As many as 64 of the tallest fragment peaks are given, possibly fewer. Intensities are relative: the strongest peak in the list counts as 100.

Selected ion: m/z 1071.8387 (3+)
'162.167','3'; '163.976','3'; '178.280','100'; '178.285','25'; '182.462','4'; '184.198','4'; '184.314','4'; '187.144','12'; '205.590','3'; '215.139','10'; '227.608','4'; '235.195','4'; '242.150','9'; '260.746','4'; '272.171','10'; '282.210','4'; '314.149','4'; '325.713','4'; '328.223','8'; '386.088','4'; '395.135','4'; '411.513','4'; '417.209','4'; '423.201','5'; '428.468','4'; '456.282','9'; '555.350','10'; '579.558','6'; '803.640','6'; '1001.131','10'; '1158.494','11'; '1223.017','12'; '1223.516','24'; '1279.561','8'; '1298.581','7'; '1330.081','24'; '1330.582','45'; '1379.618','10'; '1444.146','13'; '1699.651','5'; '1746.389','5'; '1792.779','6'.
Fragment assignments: y2 +PR at 272.17; y20^2 at 1158.49; y21^2 +E at 1223.02; y22^2 +L at 1279.56; y23^2 +T at 1330.08; y24^2 +V at 1379.62; b2 +TL at 215.14; b3 +L at 328.22; b4 +Q at 456.28; b5 +V at 555.35; a2 at 187.14; y21^2 isotope at 1223.52; y23^2 isotope at 1330.58
Potential peptides:
1. TLLQVTLEDAMDADETFEM[+15.9949]LMGDKVEPR (confidence 0.40)
2. TLLQVTLEDAMDADETFEMLM[+15.9949]GDKVEPR (confidence 0.35)
3. TLLQVTLEDAM[+15.9949]DADETFEMLMGDKVEPR (confidence 0.10)
The site of the modification is ambiguous.
From protein: DNA gyrase subunit B (gyrB, P05652)
Taxon: Bacillus subtilis
Measured neutral mass: 3212.494 Da

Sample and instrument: The sample material stems from Bacillus subtilis subsp. subtilis str. 168. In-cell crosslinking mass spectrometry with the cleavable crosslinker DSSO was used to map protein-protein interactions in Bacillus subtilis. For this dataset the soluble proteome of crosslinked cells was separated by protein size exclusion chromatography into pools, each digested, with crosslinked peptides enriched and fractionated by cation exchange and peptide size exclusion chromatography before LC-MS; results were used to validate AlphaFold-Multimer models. Sample details: strain: 168; material: cells, soluble proteome; treatment: in-cell crosslinking with DSSO; extract: crosslinked peptides enriched by cation exchange and size exclusion chromatography. The sample was digested using trypsin. These spectra were measured on Orbitrap Fusion Lumos.